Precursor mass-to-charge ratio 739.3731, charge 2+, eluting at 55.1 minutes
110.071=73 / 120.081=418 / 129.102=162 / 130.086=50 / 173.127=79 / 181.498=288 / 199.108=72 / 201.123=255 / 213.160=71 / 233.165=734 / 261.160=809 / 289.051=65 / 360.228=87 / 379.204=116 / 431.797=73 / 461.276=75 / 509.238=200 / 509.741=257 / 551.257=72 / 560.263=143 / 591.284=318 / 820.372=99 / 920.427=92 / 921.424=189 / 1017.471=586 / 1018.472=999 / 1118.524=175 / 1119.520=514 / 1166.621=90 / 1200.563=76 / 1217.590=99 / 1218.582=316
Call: FLVTPTNNPDMTK
Est. probability: 99%
Also possible: none in contention
Modified residues: none
Chemical formula: C65H104N16O21S
Mass error: +2.3 ppm
Matched intensity: 59%
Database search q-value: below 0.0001
Protein: Uncharacterized protein (TGME49_266435, S8G7E2)
Residues: 3053-3065
Organism: Toxoplasma gondii
Observed mass: 1476.732 Da
Annotation: 120.081 = imm(F), 129.102 = y1-H2O, 130.086 = y1-NH3, 173.127 = internal VT-CO, 199.108 = internal TP, 201.123 = internal VT, 213.160 = internal LV, 233.165 = a2, 261.160 = b2, 360.228 = b3, 379.204 = y3, 461.276 = b4, 509.238 = y9²⁺, 551.257 = y10-NH3²⁺, 591.284 = y5, 920.427 = y8, 1017.471 = y9, 1118.524 = y10, 1200.563 = y11-NH3, 1217.590 = y11

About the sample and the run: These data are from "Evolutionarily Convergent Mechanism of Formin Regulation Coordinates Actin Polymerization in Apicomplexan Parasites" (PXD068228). Sample origin: Toxoplasma gondii ME49. The study asks how formin 1 (FRM1) in Toxoplasma gondii is positioned at the parasite apex and regulated during the switch from intracellular replication to motility. Proteins bound to beads, likely co-purifying with FRM1, were identified by mass spectrometry; this revealed a complex with a protein methyltransferase. Sample conditions: strain: ME49; extract: in-gel tryptic digest. Cleavage enzyme: trypsin. Tandem mass spectra were obtained on Orbitrap Eclipse.